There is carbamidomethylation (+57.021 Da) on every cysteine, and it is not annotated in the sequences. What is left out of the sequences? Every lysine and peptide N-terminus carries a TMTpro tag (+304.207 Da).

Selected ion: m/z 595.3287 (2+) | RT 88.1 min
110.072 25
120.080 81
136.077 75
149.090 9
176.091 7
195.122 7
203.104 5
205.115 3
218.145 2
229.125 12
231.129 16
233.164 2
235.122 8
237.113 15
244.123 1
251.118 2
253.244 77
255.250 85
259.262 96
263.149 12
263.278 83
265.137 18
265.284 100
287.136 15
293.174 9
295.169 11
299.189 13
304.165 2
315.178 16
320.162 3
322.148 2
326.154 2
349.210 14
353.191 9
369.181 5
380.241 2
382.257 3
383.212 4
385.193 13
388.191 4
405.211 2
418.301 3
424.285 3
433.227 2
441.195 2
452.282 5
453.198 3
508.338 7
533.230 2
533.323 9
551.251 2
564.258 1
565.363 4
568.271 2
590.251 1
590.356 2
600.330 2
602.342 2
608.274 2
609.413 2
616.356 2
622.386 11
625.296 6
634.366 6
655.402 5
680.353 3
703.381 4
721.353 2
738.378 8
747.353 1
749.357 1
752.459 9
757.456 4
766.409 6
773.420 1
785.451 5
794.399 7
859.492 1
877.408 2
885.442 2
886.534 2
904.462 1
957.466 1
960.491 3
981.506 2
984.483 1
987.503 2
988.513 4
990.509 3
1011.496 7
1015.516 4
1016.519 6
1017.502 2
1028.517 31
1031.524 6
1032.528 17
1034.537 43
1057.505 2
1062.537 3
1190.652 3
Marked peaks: 304.17: y2, 405.21: y3, 568.27: y4, 625.30: y5, 738.38: y6, 452.28: b1, 565.36: b2, 622.39: b3, 785.45: b4, 287.14: y2-NH3, 551.25: y4-NH3, 608.27: y5-NH3, 721.35: y6-NH3, 424.29: a1, 757.46: a4, 120.08: F immonium, 136.08: Y immonium
Shortlist: {"FLGYTER": "near certain, 98%"}
Modified residues: only the fixed ones
Molecular formula: C49[13C]7H85N11[15N]2O15
Mass error: -3.0 ppm
Bond coverage: 5 of 6

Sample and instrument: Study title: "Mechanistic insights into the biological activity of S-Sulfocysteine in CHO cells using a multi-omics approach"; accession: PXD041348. The biological material was derived from Cricetulus griseus. Protease for the digest: trypsin. The spectra were recorded on timsTOF Pro.